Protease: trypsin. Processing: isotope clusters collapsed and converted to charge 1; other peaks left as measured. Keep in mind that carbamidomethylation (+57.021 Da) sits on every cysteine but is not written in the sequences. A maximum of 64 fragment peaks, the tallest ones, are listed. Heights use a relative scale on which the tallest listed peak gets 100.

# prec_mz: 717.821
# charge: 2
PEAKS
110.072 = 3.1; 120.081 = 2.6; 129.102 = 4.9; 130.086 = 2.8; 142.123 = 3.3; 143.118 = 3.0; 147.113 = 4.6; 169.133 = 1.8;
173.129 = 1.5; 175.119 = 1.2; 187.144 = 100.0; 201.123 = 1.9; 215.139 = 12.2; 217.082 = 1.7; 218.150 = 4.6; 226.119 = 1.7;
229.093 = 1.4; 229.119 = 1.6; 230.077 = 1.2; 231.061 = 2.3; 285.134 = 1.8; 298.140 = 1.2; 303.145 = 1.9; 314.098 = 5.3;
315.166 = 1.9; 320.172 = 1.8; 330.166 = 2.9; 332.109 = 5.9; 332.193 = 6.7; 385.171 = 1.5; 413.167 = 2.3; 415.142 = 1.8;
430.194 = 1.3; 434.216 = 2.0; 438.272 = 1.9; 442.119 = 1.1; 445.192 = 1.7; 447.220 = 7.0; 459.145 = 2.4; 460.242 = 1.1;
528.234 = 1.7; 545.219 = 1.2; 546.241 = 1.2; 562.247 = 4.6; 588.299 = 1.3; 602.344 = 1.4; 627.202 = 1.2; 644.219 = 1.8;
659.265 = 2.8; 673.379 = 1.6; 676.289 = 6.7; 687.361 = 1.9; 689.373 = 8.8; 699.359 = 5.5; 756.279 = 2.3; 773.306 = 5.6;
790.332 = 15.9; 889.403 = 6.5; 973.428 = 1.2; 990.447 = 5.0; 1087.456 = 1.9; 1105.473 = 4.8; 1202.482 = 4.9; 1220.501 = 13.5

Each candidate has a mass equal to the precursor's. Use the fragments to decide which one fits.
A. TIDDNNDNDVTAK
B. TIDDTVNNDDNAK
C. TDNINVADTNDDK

Option: B; peptide: TIDDTVNNDDNAK.

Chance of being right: 0.99
Annotated peaks:
187.144 → a2
790.332 → y7
1220.501 → y11
215.139 → b2
447.220 → y4
676.289 → y6
332.193 → y3
889.403 → y8
332.109 → int(DDT)
773.306 → y7-NH3
314.098 → int(DDT-H2O)
990.447 → y9
1202.482 → y11-H2O
129.102 → y1-H2O
1105.473 → y10
147.113 → y1
562.247 → y5
218.150 → y2
330.166 → b3
659.265 → y6-NH3
130.086 → y1-NH3
459.145 → int(NNDD)
231.061 → int(DD)
201.123 → y2-NH3
315.166 → y3-NH3
1087.456 → y10-H2O
528.234 → b5-H2O
217.082 → int(DT)
445.192 → b4
229.119 → int(ID)
229.093 → int(NN)
430.194 → y4-NH3
230.077 → int(ND)
545.219 → y5-NH3
973.428 → y9-NH3
546.241 → b5